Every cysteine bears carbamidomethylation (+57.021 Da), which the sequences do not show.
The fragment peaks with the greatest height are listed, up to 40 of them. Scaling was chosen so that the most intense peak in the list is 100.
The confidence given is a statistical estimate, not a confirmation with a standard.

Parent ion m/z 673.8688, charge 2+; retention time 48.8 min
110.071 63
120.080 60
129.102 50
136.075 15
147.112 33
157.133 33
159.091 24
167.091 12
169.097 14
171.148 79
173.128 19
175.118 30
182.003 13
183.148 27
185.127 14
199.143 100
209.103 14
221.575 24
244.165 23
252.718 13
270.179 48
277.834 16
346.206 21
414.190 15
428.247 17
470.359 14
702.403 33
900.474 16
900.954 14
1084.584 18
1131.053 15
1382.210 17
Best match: VVALDM[Oxidation]GSLVAGAK [probable, 90%]
Formula: C58H103N15O19S
Calculated monoisotopic mass: 1345.7275 Da
Error: -3.3 ppm
Matched intensity: 44%
Bond coverage: 5 of 13
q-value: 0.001
Protein: Chaperone protein ClpB (clpB, A0A0K2GCG7)
Peak annotations:
| m/z | ion |
|---|---|
| 147.11 | y1 |
| 346.21 | y4 |
| 702.40 | y8 |
| 199.14 | b2 |
| 270.18 | b3 |
| 129.10 | y1-H2O |
| 428.25 | y5-NH3 |
| 900.47 | y10-CH4SO |
| 171.15 | a2 |

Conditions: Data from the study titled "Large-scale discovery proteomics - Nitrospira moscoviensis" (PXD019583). Sample from Nitrospira moscoviensis. Experimental condition: run type: fraction series; strain: M-1; genome: NZ_CP011801.1; material: cells; medium: NOB mineral salts medium with nitrite; setting: membrane bioreactor, steady state; extract: soluble protein fraction, high pH reversed-phase fractionated; fraction: high pH fraction 6. Protease: trypsin. The measurements were made on Q Exactive.